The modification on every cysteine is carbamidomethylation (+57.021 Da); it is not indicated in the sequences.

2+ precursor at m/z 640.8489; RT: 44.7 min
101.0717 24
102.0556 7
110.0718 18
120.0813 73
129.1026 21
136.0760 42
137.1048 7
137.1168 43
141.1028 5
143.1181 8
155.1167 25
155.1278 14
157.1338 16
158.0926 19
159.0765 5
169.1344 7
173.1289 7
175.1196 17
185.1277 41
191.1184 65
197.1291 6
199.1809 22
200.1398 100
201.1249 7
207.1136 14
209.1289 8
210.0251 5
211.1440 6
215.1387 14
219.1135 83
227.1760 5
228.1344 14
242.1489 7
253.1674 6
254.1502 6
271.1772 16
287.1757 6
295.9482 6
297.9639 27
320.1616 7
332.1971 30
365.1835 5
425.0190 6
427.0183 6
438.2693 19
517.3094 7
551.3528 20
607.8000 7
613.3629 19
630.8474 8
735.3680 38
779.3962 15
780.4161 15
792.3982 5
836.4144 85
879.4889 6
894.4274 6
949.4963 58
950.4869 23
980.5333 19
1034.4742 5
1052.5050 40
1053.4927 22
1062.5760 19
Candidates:
* AFIITGQTYTR[Label:13C(6)15N(4)] (very high, 99%)
Modifications: a heavy SILAC label on R11
Elemental formula: C52[13C]6H91N11[15N]4O17
Calculated monoisotopic mass: 1279.6800 Da
Error: +2.5 ppm
Intensity explained: 47%
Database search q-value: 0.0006
Precursor neutral mass: 1279.683 Da
Assignments:
ion	m/z
y1 +R[Label:13C(6)15N(4)]	185.1277
y6	735.3680
y7 +T	836.4144
y8 +I	949.4963
y9 +I	1062.5760
b2 +AF	219.1135
b3 +I	332.1971
a2	191.1184
internal-TG	159.0765
internal-IT-H2O	197.1291
internal-II-CO	199.1809
internal-IT	215.1387
internal-II	227.1760
imm(Q)	101.0717
imm(F)	120.0813
imm(Y)	136.0760

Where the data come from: Sample conditions: organism: Homo sapiens; hepatitis C virus; strain: Huh7.5; material: cell lysate streptavidin pull-down; extract: biotinylated proteins, streptavidin enrichment, in-gel trypsin digest. Cleaved with trypsin. Fragmentation by HCD; spectra measured on Q Exactive.